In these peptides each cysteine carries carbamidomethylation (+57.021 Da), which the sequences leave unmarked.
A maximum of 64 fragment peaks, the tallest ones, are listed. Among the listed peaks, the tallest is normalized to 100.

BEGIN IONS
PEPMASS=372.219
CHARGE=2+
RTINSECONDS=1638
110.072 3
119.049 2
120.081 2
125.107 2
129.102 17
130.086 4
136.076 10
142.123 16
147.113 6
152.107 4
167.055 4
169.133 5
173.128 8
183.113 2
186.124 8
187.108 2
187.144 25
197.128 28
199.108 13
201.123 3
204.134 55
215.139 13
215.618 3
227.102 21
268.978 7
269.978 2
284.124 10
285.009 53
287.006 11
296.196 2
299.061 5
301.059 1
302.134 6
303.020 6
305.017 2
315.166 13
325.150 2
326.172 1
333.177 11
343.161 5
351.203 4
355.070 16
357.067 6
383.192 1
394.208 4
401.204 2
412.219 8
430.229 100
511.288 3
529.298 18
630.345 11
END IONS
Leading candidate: ITVPEGK
ID confidence: 0.99
Runners-up: nothing close
Modifications: none | Theoretical neutral mass: 742.4225 Da | Backbone bonds with an ion: 6 of 6 | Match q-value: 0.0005 | Protein match: Procollagen C-endopeptidase enhancer 2 (PCOLCE2, A0A9L0S491) | Neutral mass: 742.423 Da
Marked peaks: y1-H2O = 129.102 | y1-NH3 = 130.086 | y1 = 147.113 | int(TV-CO) = 173.128 | int(TV-H2O) = 183.113 | y2-H2O = 186.124 | y2-NH3 = 187.108 | a2 = 187.144 | b2-H2O = 197.128 | int(PE-CO) = 199.108 | int(TV) = 201.123 | y2 = 204.134 | b2 = 215.139 | y4 2+ = 215.618 | int(PE) = 227.102 | int(PEG) = 284.124 | b3-H2O = 296.196 | y3-H2O = 315.166 | int(VPE) = 326.172 | y3 = 333.177 | int(VPEG) = 383.192 | y4-H2O = 412.219 | y4 = 430.229 | y5-H2O = 511.288 | y5 = 529.298 | y6 = 630.345

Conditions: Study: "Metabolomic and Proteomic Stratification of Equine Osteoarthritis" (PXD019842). The sample was prepared from Equus caballus. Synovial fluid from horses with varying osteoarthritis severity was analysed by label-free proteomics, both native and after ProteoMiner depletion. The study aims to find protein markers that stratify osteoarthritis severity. Sample conditions: material: synovial fluid; extract: ProteoMiner depleted. The digesting enzyme was trypsin. Recorded on Q Exactive.